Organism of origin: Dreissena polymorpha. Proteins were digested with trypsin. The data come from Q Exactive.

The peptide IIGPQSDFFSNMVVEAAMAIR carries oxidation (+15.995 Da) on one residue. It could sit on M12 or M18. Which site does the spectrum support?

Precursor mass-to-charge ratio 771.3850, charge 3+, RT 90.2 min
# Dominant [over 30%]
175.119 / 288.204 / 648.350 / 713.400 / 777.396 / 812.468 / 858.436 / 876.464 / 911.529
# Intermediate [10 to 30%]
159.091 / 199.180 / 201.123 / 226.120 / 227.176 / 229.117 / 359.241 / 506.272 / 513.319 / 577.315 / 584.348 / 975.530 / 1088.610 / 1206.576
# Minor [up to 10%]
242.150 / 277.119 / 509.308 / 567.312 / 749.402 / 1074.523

On the basis of y_6 at 648.350, y_7 at 777.396 and y_8 at 876.464, the site that fits is M18, not M12. The site of modification is M18; the peptide is IIGPQSDFFSNMVVEAAM(ox)AIR.

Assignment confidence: 99%
Marked peaks: {"175.119": "y_1", "199.180": "a_2", "201.123": "int. VE-CO", "226.120": "int. PQ", "227.176": "b_2", "229.117": "int. VE", "288.204": "y_2", "359.241": "y_3", "506.272": "y_4", "509.308": "b_5", "577.315": "y_5", "584.348": "y_6-CH4SO", "648.350": "y_6", "777.396": "y_7", "812.468": "y_8-CH4SO", "858.436": "b_8", "876.464": "y_8", "911.529": "y_9-CH4SO", "975.530": "y_9", "1074.523": "b_10-H2O", "1206.576": "b_11"}